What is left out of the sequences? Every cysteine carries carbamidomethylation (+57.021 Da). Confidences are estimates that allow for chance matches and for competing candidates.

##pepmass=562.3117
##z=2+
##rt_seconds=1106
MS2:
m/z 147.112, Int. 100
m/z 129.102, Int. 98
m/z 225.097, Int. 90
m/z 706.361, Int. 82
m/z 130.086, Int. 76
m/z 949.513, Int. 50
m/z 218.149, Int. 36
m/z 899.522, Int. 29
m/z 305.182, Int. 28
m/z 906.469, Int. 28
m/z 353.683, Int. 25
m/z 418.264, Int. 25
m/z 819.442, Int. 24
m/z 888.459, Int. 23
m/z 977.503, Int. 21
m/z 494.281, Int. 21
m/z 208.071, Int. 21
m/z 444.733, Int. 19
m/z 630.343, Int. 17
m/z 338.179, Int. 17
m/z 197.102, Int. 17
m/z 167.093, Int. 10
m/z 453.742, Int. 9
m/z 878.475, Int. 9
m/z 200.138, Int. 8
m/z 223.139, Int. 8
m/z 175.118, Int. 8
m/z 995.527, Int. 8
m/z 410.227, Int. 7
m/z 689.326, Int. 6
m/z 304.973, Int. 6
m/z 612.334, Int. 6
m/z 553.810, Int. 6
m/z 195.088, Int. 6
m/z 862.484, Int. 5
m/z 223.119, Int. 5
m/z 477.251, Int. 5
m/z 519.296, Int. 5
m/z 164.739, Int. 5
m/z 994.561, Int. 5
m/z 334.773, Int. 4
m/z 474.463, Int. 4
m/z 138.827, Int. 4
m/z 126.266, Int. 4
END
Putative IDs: {"SHLRPDLSAK": 0.99}
Monoisotopic mass: 1122.6146 Da | Mass error: -5.1 ppm | Explained intensity: 89% | Bond coverage: 7 of 9 | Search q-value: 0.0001 | Source protein: BEN domain containing 2 (Bend2, A0A140LIQ5) | Protein positions: 640-649 | Neutral mass: 1122.609 Da
Peak labels: 129.102 (y1-H2O); 130.086 (y1-NH3); 147.112 (y1); 197.102 (a2); 200.138 (y2-H2O); 218.149 (y2); 225.097 (b2); 305.182 (y3); 338.179 (b3); 353.683 (b6^2+); 410.227 (b7^2+); 418.264 (y4); 444.733 (b8-H2O^2+); 453.742 (b8^2+); 477.251 (b4-NH3); 494.281 (b4); 612.334 (y6-H2O); 630.343 (y6); 689.326 (b6-NH3); 706.361 (b6); 819.442 (b7); 878.475 (a8); 888.459 (b8-H2O); 899.522 (y8); 906.469 (b8); 949.513 (a9); 977.503 (b9)

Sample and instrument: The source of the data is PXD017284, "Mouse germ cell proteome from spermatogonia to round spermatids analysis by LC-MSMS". In terms of species, the sample is from Mus musculus. The sample: material: male germ cells; fraction: fraction 3. The protease here was trypsin. Spectra were acquired by HCD fragmentation; the instrument was Q Exactive HF.